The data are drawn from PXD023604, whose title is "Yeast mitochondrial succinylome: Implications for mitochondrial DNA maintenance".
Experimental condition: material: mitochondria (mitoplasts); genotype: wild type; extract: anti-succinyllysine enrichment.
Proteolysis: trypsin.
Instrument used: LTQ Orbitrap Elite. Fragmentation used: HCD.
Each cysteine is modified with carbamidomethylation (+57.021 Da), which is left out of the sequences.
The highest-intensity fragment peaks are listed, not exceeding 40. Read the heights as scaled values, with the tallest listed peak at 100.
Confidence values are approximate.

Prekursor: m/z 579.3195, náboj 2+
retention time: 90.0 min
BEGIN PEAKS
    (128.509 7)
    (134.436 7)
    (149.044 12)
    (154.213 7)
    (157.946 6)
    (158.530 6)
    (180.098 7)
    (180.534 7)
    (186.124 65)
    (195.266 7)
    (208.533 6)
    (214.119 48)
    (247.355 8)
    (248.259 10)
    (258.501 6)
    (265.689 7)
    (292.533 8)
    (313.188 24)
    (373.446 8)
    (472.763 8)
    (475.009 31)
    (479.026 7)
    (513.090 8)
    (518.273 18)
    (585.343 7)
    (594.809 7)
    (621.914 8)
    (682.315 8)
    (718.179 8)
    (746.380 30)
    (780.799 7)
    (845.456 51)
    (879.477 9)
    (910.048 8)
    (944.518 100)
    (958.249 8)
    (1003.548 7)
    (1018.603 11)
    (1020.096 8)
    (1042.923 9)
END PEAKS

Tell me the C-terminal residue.
K = lysine.

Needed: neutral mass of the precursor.
Result 1156.624 Da; calc: (m/z − 1.00728) × 2.

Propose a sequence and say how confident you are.
NVVVK(succ)WQGK
Conf.: good

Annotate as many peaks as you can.
518.273 (y(4)) | 746.380 (y(5)) | 845.456 (y(6)) | 944.518 (y(7)) | 472.763 (y(7)++) | 214.119 (b(2)) | 313.188 (b(3)) | 186.124 (a(2))

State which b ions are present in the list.
b2 and b3.

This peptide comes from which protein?
Cytochrome b-c1 complex subunit Rieske, mitochondrial (RIP1, P08067), residues 106 to 114.

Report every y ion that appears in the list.
y4, y5, y6 and y7.